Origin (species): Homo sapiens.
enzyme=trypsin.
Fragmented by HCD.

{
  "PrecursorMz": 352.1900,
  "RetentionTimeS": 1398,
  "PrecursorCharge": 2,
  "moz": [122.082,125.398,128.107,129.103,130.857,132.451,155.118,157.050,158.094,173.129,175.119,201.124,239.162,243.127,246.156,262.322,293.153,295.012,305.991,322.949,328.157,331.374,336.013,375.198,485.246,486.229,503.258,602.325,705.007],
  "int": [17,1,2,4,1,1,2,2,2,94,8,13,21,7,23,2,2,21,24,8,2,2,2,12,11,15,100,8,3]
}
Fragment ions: 175.119 -> y1, 246.156 -> y2, 375.198 -> y3, 503.258 -> y4, 602.325 -> y5, 201.124 -> b2, 158.094 -> y1-NH3, 485.246 -> y4-H2O, 486.229 -> y4-NH3, 243.127 -> y4-H2O^2, 293.153 -> y5-NH3^2, 173.129 -> a2
ID: TVQEAR - 99%
Modifications: none; Backbone bonds with an ion: 5 of 5; Protein: EKC/KEOPS complex subunit TP53RK (TP53RK, Q96S44); Location: 81-86; Organism: Homo sapiens; Order not shown by the fragments: none